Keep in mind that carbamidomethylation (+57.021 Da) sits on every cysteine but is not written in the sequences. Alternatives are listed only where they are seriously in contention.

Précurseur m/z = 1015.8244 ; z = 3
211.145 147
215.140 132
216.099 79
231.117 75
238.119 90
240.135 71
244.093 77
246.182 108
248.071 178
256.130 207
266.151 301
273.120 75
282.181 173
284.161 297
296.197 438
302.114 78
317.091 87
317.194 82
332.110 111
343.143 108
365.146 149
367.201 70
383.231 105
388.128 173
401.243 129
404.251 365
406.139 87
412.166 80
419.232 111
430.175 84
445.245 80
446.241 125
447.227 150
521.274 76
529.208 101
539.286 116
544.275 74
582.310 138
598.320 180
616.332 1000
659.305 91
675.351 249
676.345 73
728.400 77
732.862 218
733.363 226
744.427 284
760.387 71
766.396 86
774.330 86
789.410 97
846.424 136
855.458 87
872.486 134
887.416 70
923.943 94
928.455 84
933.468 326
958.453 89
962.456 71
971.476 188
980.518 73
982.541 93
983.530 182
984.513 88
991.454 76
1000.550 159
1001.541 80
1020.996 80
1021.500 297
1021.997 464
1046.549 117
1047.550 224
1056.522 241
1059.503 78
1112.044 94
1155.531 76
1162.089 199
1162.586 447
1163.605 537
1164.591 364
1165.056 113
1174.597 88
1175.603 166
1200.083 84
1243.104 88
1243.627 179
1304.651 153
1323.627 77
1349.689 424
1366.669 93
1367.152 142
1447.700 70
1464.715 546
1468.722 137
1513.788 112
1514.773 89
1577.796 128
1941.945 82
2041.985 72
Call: VTISCSASQGISNYLN[+0.9840]WYQQKPDGTVK (confidence 99%)
Modified residues: deamidation on N16
Formula: C133H205N35O45S
Calculated monoisotopic mass: 3044.4550 Da
Precursor error: -1.2 ppm
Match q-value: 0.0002
Identified fragments:
- int TI, 215.140
- int SQ, 216.099
- y2, 246.182
- int SC, 248.071
- int SQG, 273.120
- b3-18, 296.197
- int N[+0.9840]W, 302.114
- int SNY, 365.146
- b4-18, 383.231
- b4, 401.243
- y4, 404.251
- int SCSA, 406.139
- y10^2, 582.310
- y6-18, 598.320
- y6, 616.332
- y11^2, 675.351
- y12^2, 732.862
- y12^2 iso1, 733.363
- y7, 744.427
- y13^2, 789.410
- y8-17, 855.458
- y8, 872.486
- y16-18^2, 962.456
- y16^2, 971.476
- y9-18, 982.541
- y9-17, 983.530
- b10, 991.454
- y9, 1000.550
- y18^2, 1056.522
- y19-17^2, 1112.044
- y10, 1163.605
- y22^2, 1243.104
- y11, 1349.689
- y12-17, 1447.700
- y12, 1464.715
- y13, 1577.796
- y16, 1941.945

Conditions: Digestion protease: trypsin. These are HCD spectra acquired on Q Exactive HF.